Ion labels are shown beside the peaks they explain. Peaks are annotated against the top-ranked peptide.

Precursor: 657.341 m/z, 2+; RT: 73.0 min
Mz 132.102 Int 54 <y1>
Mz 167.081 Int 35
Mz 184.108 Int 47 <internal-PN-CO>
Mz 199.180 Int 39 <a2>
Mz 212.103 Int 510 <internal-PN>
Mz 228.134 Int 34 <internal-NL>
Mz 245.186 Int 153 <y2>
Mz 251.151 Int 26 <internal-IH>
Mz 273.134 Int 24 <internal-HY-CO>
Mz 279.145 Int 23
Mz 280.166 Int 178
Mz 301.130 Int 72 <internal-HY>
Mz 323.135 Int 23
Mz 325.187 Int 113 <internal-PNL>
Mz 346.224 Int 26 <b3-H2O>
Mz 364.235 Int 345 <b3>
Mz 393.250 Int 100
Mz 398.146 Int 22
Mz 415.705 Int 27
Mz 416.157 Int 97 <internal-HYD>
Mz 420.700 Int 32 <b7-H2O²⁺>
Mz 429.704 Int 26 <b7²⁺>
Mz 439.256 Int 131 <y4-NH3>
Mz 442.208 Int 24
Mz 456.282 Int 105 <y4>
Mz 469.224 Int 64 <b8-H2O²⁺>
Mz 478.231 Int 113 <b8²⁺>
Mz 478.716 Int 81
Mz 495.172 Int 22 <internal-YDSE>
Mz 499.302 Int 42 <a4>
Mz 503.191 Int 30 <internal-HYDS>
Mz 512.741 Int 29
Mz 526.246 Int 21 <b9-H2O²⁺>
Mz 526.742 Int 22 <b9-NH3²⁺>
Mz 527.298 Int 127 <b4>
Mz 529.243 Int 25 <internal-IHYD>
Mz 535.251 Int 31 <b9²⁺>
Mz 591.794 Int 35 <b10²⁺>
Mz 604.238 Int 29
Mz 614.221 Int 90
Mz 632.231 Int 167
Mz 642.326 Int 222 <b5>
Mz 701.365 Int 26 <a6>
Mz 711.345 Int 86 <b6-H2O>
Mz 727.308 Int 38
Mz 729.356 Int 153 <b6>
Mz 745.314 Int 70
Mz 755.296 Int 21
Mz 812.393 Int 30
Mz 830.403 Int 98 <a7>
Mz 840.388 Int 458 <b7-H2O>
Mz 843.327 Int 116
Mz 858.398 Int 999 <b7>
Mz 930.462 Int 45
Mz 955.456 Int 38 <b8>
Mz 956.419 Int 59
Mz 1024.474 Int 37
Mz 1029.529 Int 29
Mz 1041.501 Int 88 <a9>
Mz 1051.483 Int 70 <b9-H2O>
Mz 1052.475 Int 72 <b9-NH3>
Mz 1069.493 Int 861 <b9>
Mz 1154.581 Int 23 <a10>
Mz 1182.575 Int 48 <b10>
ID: IIHYDSEPNLL
Conf.: 99%
Modified residues: none
Calculated mass: 1312.6663 Da
Share of listed intensity explained: 81%
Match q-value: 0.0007
Protein: AP-2 complex subunit alpha-1 (AP2A1, O95782)
Protein positions: 317-327
Species: Homo sapiens
Order not fixed by the main ion series: I1-H3

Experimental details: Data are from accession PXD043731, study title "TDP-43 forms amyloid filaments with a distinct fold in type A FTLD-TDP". The sample comes from Homo sapiens. Cleavage enzyme: chymotrypsin. Instrument = Orbitrap Eclipse; fragmentation = HCD.